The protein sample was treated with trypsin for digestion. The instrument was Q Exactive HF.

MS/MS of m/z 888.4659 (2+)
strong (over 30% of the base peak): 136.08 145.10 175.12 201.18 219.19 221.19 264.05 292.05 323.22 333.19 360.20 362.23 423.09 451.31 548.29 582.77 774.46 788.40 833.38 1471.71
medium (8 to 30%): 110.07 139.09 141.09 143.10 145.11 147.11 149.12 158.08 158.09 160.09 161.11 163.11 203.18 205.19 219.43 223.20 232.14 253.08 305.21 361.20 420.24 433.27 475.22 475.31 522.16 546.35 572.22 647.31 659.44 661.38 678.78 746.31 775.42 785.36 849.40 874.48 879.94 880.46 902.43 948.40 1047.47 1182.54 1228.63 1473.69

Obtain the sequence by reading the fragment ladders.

Precursor m/z = 888.4659, charge = 2+, neutral mass = 1774.917 Da.

y ladder, read from the C-terminal end, beginning with water plus a proton (19.018):
y1 175.12: +156.10 = R
y2 232.14: +57.02 = G
y3 360.20: +128.06 = Q
y4 475.22: +115.02 = D
y 902.43: +427.21 = a gap, left open
y 1228.63: +326.20 = a gap, left open
MH+ exceeds the last y ion by 547.29, corresponding to tentatively D + Q, or E + N, or G + W, after taking off the terminal +304.21, order unknown

b series (read from the N-terminus; start 1.007, a proton):
b1 362.23: +361.22 = G with the terminal +304.21
b2 433.27: +71.04 = A
b3 548.29: +115.02 = D
b4 661.38: +113.09 = L/I
b5 775.42: +114.04 = N
b6 874.48: +99.06 = V

Combined: [iTRAQ8plex]-GADLNV[gap 427.21]DQGR. These steps give only the mass of each gap. L = Leu or Ile.

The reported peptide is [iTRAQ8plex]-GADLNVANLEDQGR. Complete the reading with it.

Gap 427.21 -> ANLE (427.207)
Total: 1774.912 Da calculated, 1774.917 Da from the precursor.

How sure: high, 99%
Peak labels:
m/z 360.20: y3
m/z 548.29: b3
m/z 175.12: y1
m/z 362.23: b1
m/z 1228.63: y11
m/z 775.42: b5
m/z 902.43: y8
m/z 433.27: b2
m/z 475.22: y4
m/z 158.09: y1-NH3
m/z 232.14: y2
m/z 879.94: precursor-NH3++
m/z 661.38: b4
m/z 874.48: b6